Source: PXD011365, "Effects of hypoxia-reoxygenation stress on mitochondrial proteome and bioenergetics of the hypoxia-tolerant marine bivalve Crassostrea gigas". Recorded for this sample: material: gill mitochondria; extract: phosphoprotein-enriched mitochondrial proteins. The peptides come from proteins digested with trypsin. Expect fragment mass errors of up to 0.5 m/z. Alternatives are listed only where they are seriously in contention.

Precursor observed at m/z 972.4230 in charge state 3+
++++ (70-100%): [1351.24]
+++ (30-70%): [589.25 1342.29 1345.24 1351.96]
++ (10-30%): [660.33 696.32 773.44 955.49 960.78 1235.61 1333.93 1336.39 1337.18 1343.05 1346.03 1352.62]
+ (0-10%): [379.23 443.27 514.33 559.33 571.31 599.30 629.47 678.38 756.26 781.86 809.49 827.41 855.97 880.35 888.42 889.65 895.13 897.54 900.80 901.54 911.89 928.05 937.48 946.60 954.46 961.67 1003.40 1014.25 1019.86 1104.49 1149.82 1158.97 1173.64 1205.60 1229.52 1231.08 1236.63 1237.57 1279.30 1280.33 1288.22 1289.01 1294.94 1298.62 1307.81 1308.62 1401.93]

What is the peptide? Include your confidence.
- ILDNDDNENHVESTNTTDNRGDSGSPV (99%)

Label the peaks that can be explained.
b5 571.31 | y13++ 660.33 | b15++ 855.97 | y9 888.42 | y10 1003.40 | y11 1104.49 | y12 1205.60 | b22++ 1235.61 | b24++ 1307.81 | y25-H2O++ or y25-NH3++ 1336.39 | b25-H2O++ 1342.29 | y25++ 1345.24 | b25++ 1351.24

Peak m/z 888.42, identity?
At m/z 888.42: y9, corresponding to the last 9 residues (NRGDSGSPV), charge 1+.

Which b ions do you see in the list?
b5, b15, b22, b24 and b25.

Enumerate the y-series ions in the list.
y9, y10, y11, y12, y13 and y25.

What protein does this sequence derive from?
Rho guanine nucleotide exchange factor 12 (A0A8W8LA03), residues 1823 to 1849 (not unique: other genes encoding it, 3).